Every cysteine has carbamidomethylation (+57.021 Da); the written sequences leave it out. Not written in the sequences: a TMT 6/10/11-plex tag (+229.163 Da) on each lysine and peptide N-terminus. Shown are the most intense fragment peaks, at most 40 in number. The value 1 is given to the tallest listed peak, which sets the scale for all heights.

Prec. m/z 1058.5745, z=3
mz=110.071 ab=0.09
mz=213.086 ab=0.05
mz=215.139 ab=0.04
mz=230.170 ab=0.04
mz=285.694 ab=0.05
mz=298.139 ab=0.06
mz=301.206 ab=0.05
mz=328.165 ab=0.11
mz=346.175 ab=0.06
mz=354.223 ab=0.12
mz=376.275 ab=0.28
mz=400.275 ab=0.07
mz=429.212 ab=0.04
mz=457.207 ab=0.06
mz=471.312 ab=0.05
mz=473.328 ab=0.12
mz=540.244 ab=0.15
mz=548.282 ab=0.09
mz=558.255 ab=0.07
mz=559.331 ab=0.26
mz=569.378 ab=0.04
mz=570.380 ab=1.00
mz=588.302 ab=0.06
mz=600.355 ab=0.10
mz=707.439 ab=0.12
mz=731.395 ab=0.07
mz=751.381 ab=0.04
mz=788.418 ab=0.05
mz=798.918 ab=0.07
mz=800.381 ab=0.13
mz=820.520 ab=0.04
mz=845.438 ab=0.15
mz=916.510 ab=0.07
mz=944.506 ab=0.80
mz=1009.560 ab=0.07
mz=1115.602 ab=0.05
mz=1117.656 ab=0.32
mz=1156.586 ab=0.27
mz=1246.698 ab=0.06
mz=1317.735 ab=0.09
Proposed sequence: AVAEMGGVPDPFTLELAEPEALHPPK (secure, 99%)
Mods: only the fixed ones
Elemental formula: C139[13C]8H231N31[15N]2O42S
Monoisotopic mass: 3172.6884 Da
Precursor mass error: +4.2 ppm
Bonds covered: 17 of 25
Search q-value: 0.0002
Measured neutral mass: 3172.702 Da
Stretches of unproven order: P9-D10, P11-L16, P19-A21
Assigned peaks:
m/z 376.275: y(1)
m/z 473.328: y(2)
m/z 570.380: y(3)
m/z 285.694: y(3)++
m/z 707.439: y(4)
m/z 354.223: y(4)++
m/z 820.520: y(5)
m/z 1117.656: y(8)
m/z 559.331: y(8)++
m/z 1246.698: y(9)
m/z 1317.735: y(10)
m/z 1009.560: y(16)++
m/z 1115.602: y(18)++
m/z 301.206: b(1)
m/z 400.275: b(2)
m/z 471.312: b(3)
m/z 600.355: b(4)
m/z 731.395: b(5)
m/z 788.418: b(6)
m/z 845.438: b(7)
m/z 944.506: b(8)
m/z 1156.586: b(10)
m/z 916.510: a(8)
m/z 213.086: int(PD)
m/z 215.139: int(TL)
m/z 298.139: int(AEP)
m/z 328.165: int(PFT-H2O)
m/z 346.175: int(PFT)
m/z 457.207: int(PDPF)
m/z 548.282: int(PEALH)
m/z 558.255: int(PDPFT)
m/z 588.302: int(PFTLE)
m/z 110.071: H immonium
m/z 230.170: tag ion

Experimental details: Sample species: Oceanidesulfovibrio marinus. The sample: run type: fraction series; strain: CS1; material: cells. Proteins were proteolysed with trypsin. Note that the data were acquired on Q Exactive Plus with HCD fragmentation.